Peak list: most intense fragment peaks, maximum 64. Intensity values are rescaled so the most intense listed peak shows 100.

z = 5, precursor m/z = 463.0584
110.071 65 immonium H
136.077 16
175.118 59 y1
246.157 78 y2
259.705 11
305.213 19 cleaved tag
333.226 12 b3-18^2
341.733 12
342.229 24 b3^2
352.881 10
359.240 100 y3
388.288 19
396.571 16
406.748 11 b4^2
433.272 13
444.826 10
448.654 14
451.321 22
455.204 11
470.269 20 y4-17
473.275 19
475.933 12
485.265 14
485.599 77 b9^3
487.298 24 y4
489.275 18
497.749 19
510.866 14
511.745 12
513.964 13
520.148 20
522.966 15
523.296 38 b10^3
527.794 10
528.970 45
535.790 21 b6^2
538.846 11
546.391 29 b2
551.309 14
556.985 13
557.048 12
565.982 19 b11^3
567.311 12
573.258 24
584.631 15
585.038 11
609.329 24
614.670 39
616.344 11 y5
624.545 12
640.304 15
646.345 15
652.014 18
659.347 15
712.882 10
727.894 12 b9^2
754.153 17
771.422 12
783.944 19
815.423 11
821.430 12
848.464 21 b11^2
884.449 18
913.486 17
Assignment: K(tmtpro)IHEEEVRELQEQLAR
Probability correct: 0.80
Close rivals: (tmtpro)-KIHEEEVRELQEQLAR (prob. 0.20)
The site of the modification is ambiguous.
Taxon: Homo sapiens

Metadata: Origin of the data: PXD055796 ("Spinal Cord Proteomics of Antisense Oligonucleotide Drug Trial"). The sample comes from Homo sapiens. Conditions of this sample: run type: fraction series; material: spinal cord tissue; extract: high-pH reversed-phase peptide fraction; fraction: 56. Digestion of the proteins employed trypsin. Fragment spectra were generated by HCD and measured on Orbitrap Astral.